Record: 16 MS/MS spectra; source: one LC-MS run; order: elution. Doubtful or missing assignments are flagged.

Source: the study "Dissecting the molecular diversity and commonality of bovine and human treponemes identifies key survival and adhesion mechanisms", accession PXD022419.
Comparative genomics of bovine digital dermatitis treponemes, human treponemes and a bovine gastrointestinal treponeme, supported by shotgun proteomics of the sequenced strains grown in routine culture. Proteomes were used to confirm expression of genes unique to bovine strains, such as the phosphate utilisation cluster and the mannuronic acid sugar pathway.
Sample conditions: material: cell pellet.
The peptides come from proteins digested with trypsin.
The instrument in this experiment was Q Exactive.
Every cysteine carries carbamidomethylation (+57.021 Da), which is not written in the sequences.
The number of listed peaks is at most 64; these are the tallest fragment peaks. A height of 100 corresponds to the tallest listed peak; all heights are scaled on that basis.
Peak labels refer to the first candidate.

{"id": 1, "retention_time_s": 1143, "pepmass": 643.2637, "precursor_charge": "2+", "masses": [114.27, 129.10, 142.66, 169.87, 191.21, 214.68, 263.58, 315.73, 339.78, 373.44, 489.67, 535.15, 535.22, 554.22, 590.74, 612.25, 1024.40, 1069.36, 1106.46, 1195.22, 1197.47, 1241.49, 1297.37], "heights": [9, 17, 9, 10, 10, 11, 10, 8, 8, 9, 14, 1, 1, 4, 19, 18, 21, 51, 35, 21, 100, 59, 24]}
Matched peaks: -
Ranking: none found

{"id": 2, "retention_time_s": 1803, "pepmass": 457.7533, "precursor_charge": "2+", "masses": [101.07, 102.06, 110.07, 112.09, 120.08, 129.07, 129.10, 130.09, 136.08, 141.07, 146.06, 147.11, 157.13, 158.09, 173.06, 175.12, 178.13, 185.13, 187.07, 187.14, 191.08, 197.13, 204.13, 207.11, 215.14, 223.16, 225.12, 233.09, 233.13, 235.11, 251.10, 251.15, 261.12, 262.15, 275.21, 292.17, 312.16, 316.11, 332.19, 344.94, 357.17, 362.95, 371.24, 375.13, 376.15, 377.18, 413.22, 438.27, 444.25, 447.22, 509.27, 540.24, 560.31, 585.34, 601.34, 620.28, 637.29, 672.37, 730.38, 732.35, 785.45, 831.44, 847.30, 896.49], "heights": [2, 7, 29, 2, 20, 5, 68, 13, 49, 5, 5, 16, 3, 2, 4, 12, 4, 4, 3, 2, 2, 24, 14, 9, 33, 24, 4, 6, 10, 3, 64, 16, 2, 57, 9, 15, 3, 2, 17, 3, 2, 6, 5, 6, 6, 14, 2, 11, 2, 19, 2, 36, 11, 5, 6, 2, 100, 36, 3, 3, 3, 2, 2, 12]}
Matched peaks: 147.11 -> y1+ +K; 275.21 -> y2+ +K; 438.27 -> y3+ +Y; 585.34 -> y4+ +F; 672.37 -> y5+ +S; 785.45 -> y6+ +L; 129.10 -> y1-H2O+; 130.09 -> y1-NH3+; 225.12 -> b2-H2O+; 312.16 -> b3-H2O+; 102.06 -> a1+; 215.14 -> a2+; 120.08 -> F immonium; 136.08 -> Y immonium
Ranking:
1. ELSFYKK	98%
Modifications: none
Calculated monoisotopic mass: 913.4909 Da
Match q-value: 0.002
Likely co-fragmented peptide: DYPYDSR/2 at m/z 458.20, with 175.12 -> y1+; 262.15 -> y2+; 376.15 -> b3+; 377.18 -> y3+; 540.24 -> y4+; 637.29 -> y5+

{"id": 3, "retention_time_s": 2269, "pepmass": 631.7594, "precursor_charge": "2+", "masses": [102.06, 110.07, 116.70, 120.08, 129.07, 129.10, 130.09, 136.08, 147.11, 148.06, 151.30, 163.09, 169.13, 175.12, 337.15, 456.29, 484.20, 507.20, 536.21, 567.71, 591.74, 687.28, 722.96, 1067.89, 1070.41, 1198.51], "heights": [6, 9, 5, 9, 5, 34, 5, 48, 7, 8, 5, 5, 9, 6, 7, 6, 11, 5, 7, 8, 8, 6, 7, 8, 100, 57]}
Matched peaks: -
Ranking: unidentified

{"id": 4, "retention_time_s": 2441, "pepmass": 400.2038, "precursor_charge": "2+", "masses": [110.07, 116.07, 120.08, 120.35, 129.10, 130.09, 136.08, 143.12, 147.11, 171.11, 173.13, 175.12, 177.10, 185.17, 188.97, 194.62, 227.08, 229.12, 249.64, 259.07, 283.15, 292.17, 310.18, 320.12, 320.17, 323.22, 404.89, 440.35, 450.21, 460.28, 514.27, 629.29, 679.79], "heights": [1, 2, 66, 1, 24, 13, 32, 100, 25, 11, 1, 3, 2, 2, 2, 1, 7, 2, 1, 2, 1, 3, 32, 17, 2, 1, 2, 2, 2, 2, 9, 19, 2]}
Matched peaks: 147.11 -> y1+ +K; 310.18 -> y2+ +Y; 514.27 -> y4+ +GF; 629.29 -> y5+ +D; 171.11 -> b2+ +GL; 129.10 -> y1-H2O+; 130.09 -> y1-NH3+; 292.17 -> y2-H2O+; 143.12 -> a2+; 229.12 -> int. LD; 320.12 -> int. DGF; 120.08 -> F immonium; 136.08 -> Y immonium
Ranking:
1. GLDGFYK	55%

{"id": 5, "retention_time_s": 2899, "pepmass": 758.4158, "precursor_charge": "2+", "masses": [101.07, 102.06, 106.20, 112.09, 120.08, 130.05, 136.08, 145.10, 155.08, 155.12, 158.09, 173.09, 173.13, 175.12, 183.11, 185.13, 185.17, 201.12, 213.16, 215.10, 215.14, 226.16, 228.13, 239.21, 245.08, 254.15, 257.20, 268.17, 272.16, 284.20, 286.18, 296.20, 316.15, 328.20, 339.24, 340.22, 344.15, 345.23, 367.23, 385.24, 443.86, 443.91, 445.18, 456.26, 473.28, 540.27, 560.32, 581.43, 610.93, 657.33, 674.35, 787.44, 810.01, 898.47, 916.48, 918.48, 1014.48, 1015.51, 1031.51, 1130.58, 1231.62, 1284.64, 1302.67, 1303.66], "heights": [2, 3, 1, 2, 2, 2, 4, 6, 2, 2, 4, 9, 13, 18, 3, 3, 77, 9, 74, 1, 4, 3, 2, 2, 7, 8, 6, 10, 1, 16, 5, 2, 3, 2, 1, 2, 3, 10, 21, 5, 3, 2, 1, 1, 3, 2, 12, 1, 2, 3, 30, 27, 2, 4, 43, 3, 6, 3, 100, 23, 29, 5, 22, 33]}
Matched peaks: -
Ranking: no reliable match
Several fragments fit a peptide of similar m/z: VLATVDELNSQGLR/2 at m/z 757.91, with 175.12 -> y1+; 213.16 -> b2+; 284.20 -> b3+; 345.23 -> y3+; 385.24 -> b4+; 473.28 -> y4+; 560.32 -> y5+; 674.35 -> y6+; 787.44 -> y7+; 916.48 -> y8+; 1031.51 -> y9+; 1130.58 -> y10+; 1231.62 -> y11+; 1302.67 -> y12+

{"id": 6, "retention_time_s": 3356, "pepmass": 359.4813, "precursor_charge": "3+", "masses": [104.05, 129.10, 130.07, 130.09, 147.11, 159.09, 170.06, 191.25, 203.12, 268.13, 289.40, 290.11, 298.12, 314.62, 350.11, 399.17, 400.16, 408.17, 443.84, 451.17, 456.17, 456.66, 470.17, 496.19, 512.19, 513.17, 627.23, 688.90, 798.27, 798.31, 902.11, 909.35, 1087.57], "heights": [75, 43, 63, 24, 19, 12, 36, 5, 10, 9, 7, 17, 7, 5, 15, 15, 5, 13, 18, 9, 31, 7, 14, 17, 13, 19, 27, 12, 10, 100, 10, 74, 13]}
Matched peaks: -
Ranking: unassigned

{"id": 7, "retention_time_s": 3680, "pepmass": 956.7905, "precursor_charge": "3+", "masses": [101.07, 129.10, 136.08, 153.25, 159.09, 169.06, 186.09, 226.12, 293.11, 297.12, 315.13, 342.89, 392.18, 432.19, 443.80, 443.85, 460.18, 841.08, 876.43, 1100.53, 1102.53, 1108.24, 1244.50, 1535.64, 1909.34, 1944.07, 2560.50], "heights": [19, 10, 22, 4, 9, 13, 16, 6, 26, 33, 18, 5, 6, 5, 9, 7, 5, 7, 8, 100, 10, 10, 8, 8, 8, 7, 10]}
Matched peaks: -
Ranking: no reliable match

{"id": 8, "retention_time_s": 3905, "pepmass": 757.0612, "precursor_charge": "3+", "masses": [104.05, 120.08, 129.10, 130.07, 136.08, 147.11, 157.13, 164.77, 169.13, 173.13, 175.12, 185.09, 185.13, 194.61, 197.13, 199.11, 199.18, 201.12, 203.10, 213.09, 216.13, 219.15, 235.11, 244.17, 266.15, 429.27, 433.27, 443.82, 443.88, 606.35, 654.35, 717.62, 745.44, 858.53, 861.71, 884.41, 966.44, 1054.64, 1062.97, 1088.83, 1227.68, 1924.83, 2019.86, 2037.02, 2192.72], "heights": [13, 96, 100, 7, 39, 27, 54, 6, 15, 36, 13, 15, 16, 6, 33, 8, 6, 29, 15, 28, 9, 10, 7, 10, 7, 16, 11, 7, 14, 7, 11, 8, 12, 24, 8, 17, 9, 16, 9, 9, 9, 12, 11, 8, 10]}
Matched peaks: -
Ranking: no peptide assigned

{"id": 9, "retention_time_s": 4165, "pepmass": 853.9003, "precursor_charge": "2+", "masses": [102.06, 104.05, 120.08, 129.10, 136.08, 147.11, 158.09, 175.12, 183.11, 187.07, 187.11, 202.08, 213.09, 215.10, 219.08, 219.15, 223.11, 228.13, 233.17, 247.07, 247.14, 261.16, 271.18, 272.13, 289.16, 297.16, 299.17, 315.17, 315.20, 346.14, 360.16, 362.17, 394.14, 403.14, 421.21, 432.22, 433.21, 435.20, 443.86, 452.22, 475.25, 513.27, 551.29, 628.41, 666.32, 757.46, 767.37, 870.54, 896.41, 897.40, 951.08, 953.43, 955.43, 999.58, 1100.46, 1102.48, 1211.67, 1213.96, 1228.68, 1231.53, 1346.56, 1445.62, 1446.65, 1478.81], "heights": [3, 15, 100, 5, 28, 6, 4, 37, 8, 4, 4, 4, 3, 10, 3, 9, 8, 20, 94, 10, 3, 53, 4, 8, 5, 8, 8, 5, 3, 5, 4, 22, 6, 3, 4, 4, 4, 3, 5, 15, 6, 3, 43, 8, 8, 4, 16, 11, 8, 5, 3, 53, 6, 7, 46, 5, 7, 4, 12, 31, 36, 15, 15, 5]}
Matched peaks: -
Ranking: unidentified
Several fragments fit a peptide of similar m/z: LFVDMFGETDVYNR/2 at m/z 853.40, with 175.12 -> y1+; 261.16 -> b2+; 289.16 -> y2+; 452.22 -> y3+; 475.25 -> b4+; 551.29 -> y4+; 666.32 -> y5+; 767.37 -> y6+; 896.41 -> y7+; 953.43 -> y8+

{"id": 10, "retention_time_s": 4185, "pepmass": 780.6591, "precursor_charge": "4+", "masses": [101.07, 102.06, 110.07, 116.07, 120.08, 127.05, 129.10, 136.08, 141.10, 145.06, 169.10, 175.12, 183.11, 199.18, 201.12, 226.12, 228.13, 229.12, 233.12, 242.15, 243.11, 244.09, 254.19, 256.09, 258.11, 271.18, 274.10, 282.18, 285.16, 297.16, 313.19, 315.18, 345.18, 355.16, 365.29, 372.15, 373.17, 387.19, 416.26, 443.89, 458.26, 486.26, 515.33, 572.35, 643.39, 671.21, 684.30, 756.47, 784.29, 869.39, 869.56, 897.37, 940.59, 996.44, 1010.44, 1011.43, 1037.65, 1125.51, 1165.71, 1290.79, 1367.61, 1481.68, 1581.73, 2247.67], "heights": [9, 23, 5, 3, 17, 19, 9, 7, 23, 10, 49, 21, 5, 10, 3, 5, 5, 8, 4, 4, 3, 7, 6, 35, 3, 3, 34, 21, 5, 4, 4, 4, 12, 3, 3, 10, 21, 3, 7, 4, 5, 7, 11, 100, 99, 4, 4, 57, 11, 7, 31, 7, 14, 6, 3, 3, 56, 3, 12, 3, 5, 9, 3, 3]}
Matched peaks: -
Ranking: unidentified
Several fragments fit a peptide of similar m/z: GSEVILDEECHIVQNEVGAPAIIAGVQLR/4 at m/z 779.91, with 145.06 -> b2+; 175.12 -> y1+; 274.10 -> b3+; 373.17 -> b4+; 416.26 -> y3+; 486.26 -> b5+; 515.33 -> y4+; 572.35 -> y5+; 643.39 -> y6+; 756.47 -> y7+; 869.56 -> y8+; 940.59 -> y9+; 1037.65 -> y10+; 1165.71 -> y12+

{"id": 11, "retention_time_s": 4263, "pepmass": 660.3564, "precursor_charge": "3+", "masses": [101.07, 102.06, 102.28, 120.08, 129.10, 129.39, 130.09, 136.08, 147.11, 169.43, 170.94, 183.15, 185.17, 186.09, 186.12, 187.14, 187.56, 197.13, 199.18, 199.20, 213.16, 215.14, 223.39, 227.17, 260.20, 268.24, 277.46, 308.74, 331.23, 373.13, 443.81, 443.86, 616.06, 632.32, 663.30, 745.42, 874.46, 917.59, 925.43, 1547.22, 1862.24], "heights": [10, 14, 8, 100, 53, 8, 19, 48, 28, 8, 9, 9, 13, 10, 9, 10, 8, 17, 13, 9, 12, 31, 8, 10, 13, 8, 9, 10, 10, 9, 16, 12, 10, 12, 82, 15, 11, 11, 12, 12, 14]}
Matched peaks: 147.11 -> y1+ +K; 260.20 -> y2+ +L; 331.23 -> y3+ +A; 632.32 -> y6+ +EGD; 663.30 -> b6+; 129.10 -> y1-H2O+; 130.09 -> y1-NH3+; 187.14 -> int. TL-CO; 197.13 -> int. TL-H2O; 199.18 -> int. LI-CO; 215.14 -> int. TL; 227.17 -> int. LI; 373.13 -> int. EGDA; 102.06 -> E immonium; 120.08 -> F immonium; 136.08 -> Y immonium
Ranking:
1. KAYGENPLFTLIEGDALK	90%
Modifications: none
Calculated monoisotopic mass: 1978.0411 Da
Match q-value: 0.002

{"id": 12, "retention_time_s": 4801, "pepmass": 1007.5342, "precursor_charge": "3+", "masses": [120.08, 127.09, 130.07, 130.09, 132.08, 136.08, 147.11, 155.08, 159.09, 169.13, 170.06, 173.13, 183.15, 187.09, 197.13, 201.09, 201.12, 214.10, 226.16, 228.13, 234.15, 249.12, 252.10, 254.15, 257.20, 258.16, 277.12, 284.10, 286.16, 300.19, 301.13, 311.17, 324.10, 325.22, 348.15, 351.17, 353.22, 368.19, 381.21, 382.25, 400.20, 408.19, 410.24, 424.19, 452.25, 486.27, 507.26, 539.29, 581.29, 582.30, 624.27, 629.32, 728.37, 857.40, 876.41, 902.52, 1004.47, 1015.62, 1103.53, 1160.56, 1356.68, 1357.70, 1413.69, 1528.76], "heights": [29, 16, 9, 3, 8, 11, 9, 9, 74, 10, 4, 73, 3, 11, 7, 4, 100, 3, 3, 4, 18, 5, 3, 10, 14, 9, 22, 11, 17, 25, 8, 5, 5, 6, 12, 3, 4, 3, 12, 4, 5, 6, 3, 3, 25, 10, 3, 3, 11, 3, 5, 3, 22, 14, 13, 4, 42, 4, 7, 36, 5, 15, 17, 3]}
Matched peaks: -
Ranking: no confident match
Several fragments fit a peptide of similar m/z: SIVWNGPVGVFEFEAFSK/2 at m/z 1007.01, with 147.11 -> y1+; 201.12 -> b2+; 234.15 -> y2+; 300.19 -> b3+; 381.21 -> y3+; 452.25 -> y4+; 486.27 -> b4+; 581.29 -> y5+; 728.37 -> y6+; 857.40 -> y7+; 1004.47 -> y8+; 1103.53 -> y9+; 1160.56 -> y10+; 1356.68 -> y12+

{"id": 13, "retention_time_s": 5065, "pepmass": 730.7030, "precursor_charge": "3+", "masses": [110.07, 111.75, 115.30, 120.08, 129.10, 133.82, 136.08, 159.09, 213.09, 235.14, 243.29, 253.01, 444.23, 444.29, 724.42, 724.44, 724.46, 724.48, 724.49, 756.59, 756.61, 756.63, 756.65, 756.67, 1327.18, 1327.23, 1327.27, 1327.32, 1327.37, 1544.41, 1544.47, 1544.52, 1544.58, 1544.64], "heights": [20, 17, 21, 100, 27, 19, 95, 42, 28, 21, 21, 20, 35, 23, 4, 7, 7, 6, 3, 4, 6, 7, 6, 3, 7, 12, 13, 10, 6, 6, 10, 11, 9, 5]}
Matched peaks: -
Ranking: no peptide assigned

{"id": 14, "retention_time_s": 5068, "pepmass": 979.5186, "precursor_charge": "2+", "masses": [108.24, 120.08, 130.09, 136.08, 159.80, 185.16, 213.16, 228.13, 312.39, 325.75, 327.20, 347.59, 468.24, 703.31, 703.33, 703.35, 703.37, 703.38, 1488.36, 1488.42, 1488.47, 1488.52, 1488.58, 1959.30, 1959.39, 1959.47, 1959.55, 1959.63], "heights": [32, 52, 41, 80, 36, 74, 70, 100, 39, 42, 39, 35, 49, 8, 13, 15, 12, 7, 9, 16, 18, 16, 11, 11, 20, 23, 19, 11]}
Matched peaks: 468.24 -> y4+; 213.16 -> b2+ +LV; 327.20 -> b3+ +N; 130.09 -> y1-NH3+; 185.16 -> a2+; 228.13 -> int. NL; 120.08 -> F immonium; 136.08 -> Y immonium
Ranking:
1. LVNLEVLFNDVSFGTYK	35%

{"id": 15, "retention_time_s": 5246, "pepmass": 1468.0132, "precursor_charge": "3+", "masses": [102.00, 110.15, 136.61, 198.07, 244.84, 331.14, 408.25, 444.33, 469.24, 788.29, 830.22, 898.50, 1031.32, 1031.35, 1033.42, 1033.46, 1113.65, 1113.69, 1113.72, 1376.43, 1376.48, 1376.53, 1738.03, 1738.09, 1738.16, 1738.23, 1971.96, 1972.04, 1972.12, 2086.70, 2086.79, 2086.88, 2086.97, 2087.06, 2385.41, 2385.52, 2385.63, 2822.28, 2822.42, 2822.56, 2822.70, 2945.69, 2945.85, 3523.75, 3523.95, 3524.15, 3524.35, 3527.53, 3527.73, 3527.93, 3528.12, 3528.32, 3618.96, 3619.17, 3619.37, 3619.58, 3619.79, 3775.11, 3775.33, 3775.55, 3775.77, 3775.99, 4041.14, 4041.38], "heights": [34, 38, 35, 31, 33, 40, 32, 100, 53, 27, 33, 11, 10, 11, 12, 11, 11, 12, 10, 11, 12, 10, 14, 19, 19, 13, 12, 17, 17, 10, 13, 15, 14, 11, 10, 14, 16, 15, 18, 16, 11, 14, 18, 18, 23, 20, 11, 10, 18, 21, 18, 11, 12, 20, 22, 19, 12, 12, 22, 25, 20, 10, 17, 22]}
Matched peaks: -
Ranking: not identified

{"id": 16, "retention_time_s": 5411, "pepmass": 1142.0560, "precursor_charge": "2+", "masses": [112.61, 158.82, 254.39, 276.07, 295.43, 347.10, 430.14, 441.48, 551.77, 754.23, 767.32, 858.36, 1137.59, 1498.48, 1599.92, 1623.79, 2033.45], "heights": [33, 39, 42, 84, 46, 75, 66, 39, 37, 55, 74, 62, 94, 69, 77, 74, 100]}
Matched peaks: 1137.59 -> y10+; 276.07 -> b2+ +DC; 347.10 -> b3+ +A
Ranking:
1. DCAPYIPLSEMNILGSVEFK	40%